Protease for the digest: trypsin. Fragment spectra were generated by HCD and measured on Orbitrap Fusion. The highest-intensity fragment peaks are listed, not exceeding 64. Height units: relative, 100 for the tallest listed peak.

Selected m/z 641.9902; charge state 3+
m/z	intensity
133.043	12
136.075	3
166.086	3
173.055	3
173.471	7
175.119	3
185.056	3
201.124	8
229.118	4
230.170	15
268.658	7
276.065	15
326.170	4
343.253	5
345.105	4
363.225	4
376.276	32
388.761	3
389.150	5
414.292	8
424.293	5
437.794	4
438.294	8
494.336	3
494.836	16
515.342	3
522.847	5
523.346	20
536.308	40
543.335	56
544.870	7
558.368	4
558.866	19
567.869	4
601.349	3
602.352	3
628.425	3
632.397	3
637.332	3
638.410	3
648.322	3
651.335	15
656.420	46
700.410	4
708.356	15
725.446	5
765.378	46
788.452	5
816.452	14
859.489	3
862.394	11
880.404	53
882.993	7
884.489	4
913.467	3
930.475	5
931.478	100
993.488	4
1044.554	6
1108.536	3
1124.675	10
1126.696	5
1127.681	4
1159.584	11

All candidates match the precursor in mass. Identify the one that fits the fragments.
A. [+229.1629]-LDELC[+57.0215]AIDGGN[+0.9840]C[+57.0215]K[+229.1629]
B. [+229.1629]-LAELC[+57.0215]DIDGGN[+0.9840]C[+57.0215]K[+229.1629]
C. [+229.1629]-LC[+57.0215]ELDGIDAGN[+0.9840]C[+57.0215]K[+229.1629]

[+229.1629]-LAELC[+57.0215]DIDGGN[+0.9840]C[+57.0215]K[+229.1629], labeled B.

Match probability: 0.99
Fragment annotation: [(133.043, "imm C(cam)"), (173.055, "int(DG)"), (201.124, "int(DI-CO)"), (229.118, "int(DI)"), (230.170, "intact tag"), (268.658, "y2++"), (276.065, "int(C[+57.0215]D)"), (326.170, "y3++"), (343.253, "b1"), (345.105, "int(DGGN[+0.9840])"), (376.276, "y1"), (389.150, "int(LC[+57.0215]D)"), (414.292, "b2"), (515.342, "a3"), (536.308, "y2"), (543.335, "b3"), (628.425, "a4"), (638.410, "b4-H2O"), (651.335, "y3"), (656.420, "b4"), (708.356, "y4"), (765.378, "y5"), (788.452, "a5"), (816.452, "b5"), (862.394, "y6-H2O"), (880.404, "y6"), (913.467, "b6-H2O"), (931.478, "b6"), (993.488, "y7"), (1044.554, "b7"), (1159.584, "b8")]